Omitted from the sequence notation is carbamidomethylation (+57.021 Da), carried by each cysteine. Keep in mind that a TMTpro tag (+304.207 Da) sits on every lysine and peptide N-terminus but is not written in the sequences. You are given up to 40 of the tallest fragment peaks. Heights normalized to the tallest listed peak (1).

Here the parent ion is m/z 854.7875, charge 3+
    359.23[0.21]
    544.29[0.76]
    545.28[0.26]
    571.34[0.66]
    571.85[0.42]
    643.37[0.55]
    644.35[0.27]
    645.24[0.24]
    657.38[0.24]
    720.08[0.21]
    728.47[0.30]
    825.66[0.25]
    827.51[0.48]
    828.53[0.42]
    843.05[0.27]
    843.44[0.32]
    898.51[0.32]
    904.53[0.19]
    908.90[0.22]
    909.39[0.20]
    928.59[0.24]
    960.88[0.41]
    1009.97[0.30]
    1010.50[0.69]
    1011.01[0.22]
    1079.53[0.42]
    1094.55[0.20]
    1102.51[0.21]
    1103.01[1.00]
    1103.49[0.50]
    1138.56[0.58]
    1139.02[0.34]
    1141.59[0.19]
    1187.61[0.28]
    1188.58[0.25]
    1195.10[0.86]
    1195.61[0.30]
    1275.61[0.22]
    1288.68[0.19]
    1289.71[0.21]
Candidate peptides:
1. GPVVAVANEFSGSDGDIVNAAIR (very strong, 99%)
Modified residues: only the fixed ones
Precursor error: -0.1 ppm
Cleavages seen: 13 of 22
From protein: Tricorn protease homolog (KY5_2665c, A0A291Q885)
Residues: 955-977
Stretches of unproven order: G1-V4, N8-E9, G12-D14, G15-I17, N19-A20
Peak identities: b20^2 = 1103.01, b22^2 = 1195.10, y5 = 544.29, b18^2 = 1010.50, b9^2 = 571.34, b21^2 = 1138.56, y6 = 643.37, b6 = 827.51, b17^2 = 960.88, b7 = 898.51, b5 = 728.47, y12 = 1187.61, y6+i = 644.35, y5+i = 545.28, y12+i = 1188.58, b4 = 657.38, y9 = 928.59, y18-H2O^2 = 908.90, y3 = 359.23, b9 = 1141.59, b10 = 1288.68

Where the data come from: Sample from Streptomyces formicae. Conditions of this sample: material: whole-cell biomass; medium: SFM agar; time: 5 days growth. Proteins were subjected to digestion with trypsin. Instrument: Orbitrap Eclipse, CID. The fragment scans are low resolution (about ±0.5 m/z).